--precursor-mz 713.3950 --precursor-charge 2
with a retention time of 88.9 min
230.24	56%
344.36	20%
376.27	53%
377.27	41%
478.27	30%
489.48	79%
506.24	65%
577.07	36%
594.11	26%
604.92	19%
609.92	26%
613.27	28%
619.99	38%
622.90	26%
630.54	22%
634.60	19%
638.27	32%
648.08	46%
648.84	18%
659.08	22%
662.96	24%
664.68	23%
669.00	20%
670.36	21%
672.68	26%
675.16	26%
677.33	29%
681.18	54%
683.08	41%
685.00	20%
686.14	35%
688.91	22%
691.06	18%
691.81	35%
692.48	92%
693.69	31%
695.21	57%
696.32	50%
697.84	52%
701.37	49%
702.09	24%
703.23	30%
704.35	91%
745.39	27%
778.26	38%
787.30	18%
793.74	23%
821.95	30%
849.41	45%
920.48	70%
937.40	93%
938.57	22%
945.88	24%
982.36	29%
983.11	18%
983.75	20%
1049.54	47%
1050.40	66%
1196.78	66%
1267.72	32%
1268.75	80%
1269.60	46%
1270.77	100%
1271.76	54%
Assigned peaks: 376.27 = y1 +K[TMT6plex], 489.48 = y2 +L, 778.26 = y4 +C[Carbamidomethyl]E, 849.41 = y5 +A, 920.48 = y6 +A, 1049.54 = y7 +E, 506.24 = b2 +[TMT6plex]-FE, 937.40 = b6, 1050.40 = b7 +L, 478.27 = a2, 704.35 = precursor-H2O++, 938.57 = b6 iso1
Leading candidate: [TMT6plex]-FEAAC[Carbamidomethyl]ELK[TMT6plex]
Estimated probability: 99%
Mods: a TMT 6/10/11-plex tag on the N-terminus, carbamidomethylation on C5 and a TMT 6/10/11-plex tag on K8
Chemical formula: C58[13C]8H106N12[15N]2O18S
Calculated mass: 1424.7739 Da
Matched intensity: 28%
Termini: one end was not made by the enzyme
Residues whose order the peaks leave open: C5-E6

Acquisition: The material is from Paratrimastix pyriformis. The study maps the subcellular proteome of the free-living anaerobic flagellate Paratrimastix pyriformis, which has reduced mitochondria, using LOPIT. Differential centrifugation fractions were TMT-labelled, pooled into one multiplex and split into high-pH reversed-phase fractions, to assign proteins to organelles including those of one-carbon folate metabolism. Recorded for this sample: material: cells; tmt channels: differential centrifugation subcellular fractions (LOPIT). Enzyme: trypsin. Mass spectrometer Orbitrap Fusion, fragmentation CID. Low-resolution MS/MS; allow 0.5 m/z on fragment masses.